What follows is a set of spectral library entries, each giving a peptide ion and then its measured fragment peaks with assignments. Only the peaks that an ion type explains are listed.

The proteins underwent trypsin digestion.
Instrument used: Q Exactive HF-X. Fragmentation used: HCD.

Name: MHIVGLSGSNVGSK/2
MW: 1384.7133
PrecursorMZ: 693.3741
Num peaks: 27
110.073 76 immonium H
129.104 181 y1-18
130.088 40 y1-17
147.115 108 y1
173.131 126 int(LS-28)
183.115 77 int(LS-18)
201.126 202 int(LS)
214.123 37 int(NV)
223.160 36 int(HI-28)
240.138 39 int(GLS-18)
241.116 89 a2
251.153 64 int(HI)
258.149 39 int(GLS)
269.111 999 b2
291.171 74 y3
382.196 649 b3
481.267 105 b4
538.289 40 b5
627.852 99 y13(2+)
648.341 78 y7
651.376 57 b6
735.376 135 y8
848.463 58 y9
905.480 371 y10
996.508 36 b10
1004.551 420 y11
1117.636 307 y12
How sure: near certain

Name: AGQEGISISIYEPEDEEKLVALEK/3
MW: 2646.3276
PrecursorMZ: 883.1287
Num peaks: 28
101.073 623 a2
129.068 256 b2
129.104 199 y1-18
136.078 367 immonium Y
147.115 327 y1
257.128 562 b3
270.148 219 int(SIS-18)
276.159 179 y2
288.159 150 int(SIS)
315.134 196 int(GQE)
386.173 256 b4
443.193 212 b5
460.283 343 y4
493.237 167 int(SIYE)
528.285 254 a6
556.280 234 b6
700.379 884 y12(2+)
755.895 165 y13-18(2+)
756.400 172 b8
846.434 303 y14(2+)
902.976 187 y15(2+)
946.496 650 y16(2+)
1003.035 181 y17(2+)
1046.554 635 y18(2+)
1131.609 289 y20(2+)
1399.750 999 y12
1528.794 201 y13
1691.859 214 y14
How sure: near certain

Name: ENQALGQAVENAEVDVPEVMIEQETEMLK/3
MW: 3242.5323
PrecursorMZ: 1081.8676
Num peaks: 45
130.088 115 y1-17
147.115 251 y1
197.132 135 int(VP)
199.111 118 int(PE-28)
227.106 476 int(PE)
244.096 70 b2
260.202 90 y2
315.134 67 int(ENA)
326.176 480 int(VPE)
354.145 168 b3-18
372.156 107 b3
391.243 137 y3
425.183 207 b4-18
426.167 88 b4-17
443.194 226 b4
457.216 185 int(PEVM)
520.289 102 y4
538.265 95 b5-18
539.261 77 b5-17
556.278 283 b5
570.303 118 int(PEVMI)
613.302 179 b6
621.341 108 y5
699.345 91 int(PEVMIE)
724.337 89 b7-17
741.359 140 b7
750.380 107 y6
788.895 611 y13(2+)
794.390 76 b8-18
795.368 85 b8-17
812.401 197 b8
878.437 176 y7
894.444 74 b9-17
911.474 180 b9
1007.482 410 y8
1040.510 93 b10
1120.570 358 y9
1225.596 113 b12
1251.619 343 y10
1350.687 161 y11
1354.629 101 b13
1479.707 71 y12
1568.717 79 b15
1576.783 999 y13
1667.796 96 b16
How sure: near certain

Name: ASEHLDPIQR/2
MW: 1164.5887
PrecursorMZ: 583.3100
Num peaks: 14
110.073 258 immonium H
175.121 112 y1
397.187 153 a4
425.182 221 b4
439.752 413 y7(2+)
504.274 75 y8(2+)
510.274 164 a5
513.321 999 y4
538.271 125 b5
547.789 89 y9(2+)
628.350 321 y5
653.297 248 b6
741.438 303 y6
878.489 113 y7
How sure: near certain

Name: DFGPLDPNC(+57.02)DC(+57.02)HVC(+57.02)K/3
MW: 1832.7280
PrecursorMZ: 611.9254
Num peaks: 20
110.073 404 immonium H
120.083 215 immonium F
129.105 99 y1-18
133.045 62 immonium C(cam)
147.115 108 y1
235.111 999 a2
263.107 200 b2
268.169 62 int(GPL)
307.148 161 y2
320.129 66 b3
326.176 160 int(PLD)
383.198 181 int(GPLD)
505.551 84 y12(3+)
595.239 472 y9(2+)
652.753 127 y10(2+)
703.313 56 y5
757.822 74 y12(2+)
786.334 94 y13(2+)
978.368 57 y7
1189.473 210 y9
How sure: near certain